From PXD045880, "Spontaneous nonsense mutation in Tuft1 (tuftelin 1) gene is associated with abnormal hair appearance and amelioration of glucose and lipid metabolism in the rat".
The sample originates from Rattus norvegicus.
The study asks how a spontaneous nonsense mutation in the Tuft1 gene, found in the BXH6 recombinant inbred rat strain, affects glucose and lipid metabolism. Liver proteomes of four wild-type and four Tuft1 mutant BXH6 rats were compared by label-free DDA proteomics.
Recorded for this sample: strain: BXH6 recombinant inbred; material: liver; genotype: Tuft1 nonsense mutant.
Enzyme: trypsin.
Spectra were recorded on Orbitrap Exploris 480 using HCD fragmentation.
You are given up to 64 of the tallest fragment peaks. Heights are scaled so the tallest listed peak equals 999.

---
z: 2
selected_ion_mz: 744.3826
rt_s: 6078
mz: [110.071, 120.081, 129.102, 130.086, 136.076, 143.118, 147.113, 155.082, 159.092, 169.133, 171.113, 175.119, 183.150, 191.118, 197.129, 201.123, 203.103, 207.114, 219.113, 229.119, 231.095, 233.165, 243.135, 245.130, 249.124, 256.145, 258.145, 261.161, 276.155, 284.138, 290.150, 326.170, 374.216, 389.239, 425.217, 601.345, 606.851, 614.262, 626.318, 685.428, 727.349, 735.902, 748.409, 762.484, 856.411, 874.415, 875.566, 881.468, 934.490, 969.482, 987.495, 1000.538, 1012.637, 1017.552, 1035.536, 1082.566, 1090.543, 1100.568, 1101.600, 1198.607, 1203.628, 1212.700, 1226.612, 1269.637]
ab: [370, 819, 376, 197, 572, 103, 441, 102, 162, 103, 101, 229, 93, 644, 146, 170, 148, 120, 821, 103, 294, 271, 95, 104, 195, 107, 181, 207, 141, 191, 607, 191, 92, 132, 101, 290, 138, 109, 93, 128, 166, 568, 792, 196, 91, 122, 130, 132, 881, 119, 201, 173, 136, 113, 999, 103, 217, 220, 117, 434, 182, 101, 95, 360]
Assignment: AFAYTWFNLQAR [highly likely, 90%]
Elemental formula: C72H98N18O17; Theoretical neutral mass: 1486.7357 Da; Precursor error: +10.0 ppm; Matched intensity: 48%; Neutral mass: 1486.751 Da; Order taken from the database: A1-F2, N8-L9, Q10-A11
Fragment ions:
175.119	y1+ +R
374.216	y3+ +QA
601.345	y5+ +NL
748.409	y6+ +F
934.490	y7+ +W
1035.536	y8+ +T
1198.607	y9+ +Y
1269.637	y10+ +A
219.113	b2+ +AF
290.150	b3+ +A
626.318	y10-H2O++
191.118	a2+
120.081	immonium F
136.076	immonium Y
159.092	immonium W
Apparently also in the isolation window: EFAEHIFLLLEK [z=2] - y1+ 147.113, y2+ 276.155, y3+ 389.239, b7+ 874.415, y7+ 875.566, b8+ 987.495, y10+ 1212.700